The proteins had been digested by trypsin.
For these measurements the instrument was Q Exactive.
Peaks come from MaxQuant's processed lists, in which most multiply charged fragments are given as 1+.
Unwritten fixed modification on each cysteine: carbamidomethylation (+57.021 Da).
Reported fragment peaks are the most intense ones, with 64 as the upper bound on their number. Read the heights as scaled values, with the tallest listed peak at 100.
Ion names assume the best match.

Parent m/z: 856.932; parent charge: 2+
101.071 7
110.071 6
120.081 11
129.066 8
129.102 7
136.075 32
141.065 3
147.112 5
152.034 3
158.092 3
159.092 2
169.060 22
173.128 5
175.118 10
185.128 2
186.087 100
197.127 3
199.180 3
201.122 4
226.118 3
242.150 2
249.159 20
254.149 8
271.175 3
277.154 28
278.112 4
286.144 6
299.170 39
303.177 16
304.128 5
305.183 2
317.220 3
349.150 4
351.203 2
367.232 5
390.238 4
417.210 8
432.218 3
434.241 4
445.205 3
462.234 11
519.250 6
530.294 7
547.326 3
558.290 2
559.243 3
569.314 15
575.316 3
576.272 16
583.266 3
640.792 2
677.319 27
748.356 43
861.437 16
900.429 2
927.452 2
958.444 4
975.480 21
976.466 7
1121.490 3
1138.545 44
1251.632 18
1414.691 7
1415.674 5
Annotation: y1 175.12, y2 303.18, y3 432.22, y4 519.25, y5 576.27, y6 677.32, y7 748.36, y8 861.44, y9 975.48, y10 1138.55, y11 1251.63, y12 1414.69, b2 186.09, b3 299.17, b4 462.23, b5 575.32, y5-NH3 559.24, b2-NH3 169.06, b4-NH3 445.21, b5-NH3 558.29, a2 158.09, a3 271.18, a4 434.24, a5 547.33, int(LA) 185.13, int(QI) 242.15, int(IY-CO) 249.16, int(IY) 277.15, int(YN) 278.11, int(IYL) 390.24, imm(Q) 101.07, imm(Y) 136.08
Proposed sequence: GQIYLYNLATGSEQR (99%)
Formula: C75H117N21O25 | Monoisotopic mass: 1711.8529 Da | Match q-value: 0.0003 | Residues the ladder does not order: G1-Q2